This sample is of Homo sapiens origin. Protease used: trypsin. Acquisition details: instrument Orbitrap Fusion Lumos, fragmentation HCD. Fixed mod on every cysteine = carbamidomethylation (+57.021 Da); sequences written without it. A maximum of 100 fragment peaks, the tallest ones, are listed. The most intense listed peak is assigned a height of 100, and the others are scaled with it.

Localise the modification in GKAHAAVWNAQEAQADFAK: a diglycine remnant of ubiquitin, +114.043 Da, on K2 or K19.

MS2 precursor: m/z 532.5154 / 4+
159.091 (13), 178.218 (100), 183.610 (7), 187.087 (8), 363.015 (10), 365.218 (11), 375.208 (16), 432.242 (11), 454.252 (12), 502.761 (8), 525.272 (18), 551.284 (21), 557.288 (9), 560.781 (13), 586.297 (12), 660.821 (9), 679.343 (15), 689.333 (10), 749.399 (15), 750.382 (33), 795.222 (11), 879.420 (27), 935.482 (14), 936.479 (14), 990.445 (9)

site: K2 | peptide: GK(gg)AHAAVWNAQEAQADFAK. The ion evidence from y5 at 551.284, y7 at 750.382 and y8 at 879.420 matches a modified K2 and not a modification on K19.

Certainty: very strong, 99%
Fragment annotation: 159.09 (imm(W)) | 365.22 (y3) | 375.21 (b7 2+) | 525.27 (b9 2+) | 551.28 (y5) | 560.78 (b10 2+) | 679.34 (y6) | 689.33 (b12 2+) | 749.40 (b7) | 750.38 (y7) | 879.42 (y8) | 935.48 (b8) | 936.48 (b8 isotope) | 990.45 (y9-NH3)